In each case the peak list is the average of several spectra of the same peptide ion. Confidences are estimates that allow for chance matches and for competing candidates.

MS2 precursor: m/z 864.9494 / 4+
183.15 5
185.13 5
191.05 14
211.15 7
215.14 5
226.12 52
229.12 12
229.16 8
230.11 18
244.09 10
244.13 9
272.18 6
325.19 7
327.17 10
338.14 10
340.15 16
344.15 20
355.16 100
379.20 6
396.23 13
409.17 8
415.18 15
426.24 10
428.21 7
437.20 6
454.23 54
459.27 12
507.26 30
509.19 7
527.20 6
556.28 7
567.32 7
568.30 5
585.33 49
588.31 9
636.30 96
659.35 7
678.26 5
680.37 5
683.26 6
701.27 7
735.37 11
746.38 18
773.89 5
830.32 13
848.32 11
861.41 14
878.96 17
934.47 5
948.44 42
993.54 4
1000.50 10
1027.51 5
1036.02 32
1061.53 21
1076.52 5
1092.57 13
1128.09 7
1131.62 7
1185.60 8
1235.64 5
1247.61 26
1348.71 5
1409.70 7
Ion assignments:
- y4, 459.27
- y5 +E, 588.31
- y6 +A, 659.35
- y7 +S, 746.38
- y8 +D, 861.41
- y9 +S, 948.44
- y10 +L, 1061.53
- y11 +W, 1247.61
Proposed sequence: VDATFVTKAINEQPLNLGQGIWLSDSAEGNLR
Chance of being right: 90%
Other contenders: none
Mods: none; Elemental formula: C152H242N42O50; Matched intensity: 15%; Backbone bonds with an ion: 8 of 31; Taxon: Escherichia coli

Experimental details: The sample analysed here came from Escherichia coli. Fragmentation method: HCD.